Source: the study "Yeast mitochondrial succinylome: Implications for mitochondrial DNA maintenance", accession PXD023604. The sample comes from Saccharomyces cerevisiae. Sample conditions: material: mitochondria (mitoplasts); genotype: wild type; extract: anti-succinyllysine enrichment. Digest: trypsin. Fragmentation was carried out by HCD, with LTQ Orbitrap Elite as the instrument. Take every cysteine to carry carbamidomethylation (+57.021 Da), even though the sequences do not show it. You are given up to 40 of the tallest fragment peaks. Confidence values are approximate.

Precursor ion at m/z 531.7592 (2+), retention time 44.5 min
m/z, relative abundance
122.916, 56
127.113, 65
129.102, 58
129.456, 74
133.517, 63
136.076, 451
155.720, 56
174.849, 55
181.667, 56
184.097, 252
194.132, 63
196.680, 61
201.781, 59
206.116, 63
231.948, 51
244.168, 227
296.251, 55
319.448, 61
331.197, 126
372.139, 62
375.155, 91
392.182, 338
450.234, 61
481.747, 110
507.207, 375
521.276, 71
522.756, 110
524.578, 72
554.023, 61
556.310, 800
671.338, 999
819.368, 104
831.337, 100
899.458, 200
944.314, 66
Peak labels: y6 (671.34), y5 (556.31), Y immonium (136.08), b3 (507.21), b2 (392.18), y2 (244.17), y7 (899.46), y3 (331.20), parent-H2O++ (522.76), b6 (819.37), b2-NH3 (375.16), y7++ (450.23), y1-H2O (129.10)
Rank 1: YK(+100.02)DPQSPK
P(correct): 99%
Competing matches: none close
Mods: succinylation on K2
Formula: C47H71N11O17
Calculated monoisotopic mass: 1061.5029 Da
Taxon: Saccharomyces cerevisiae
Observed mass: 1061.504 Da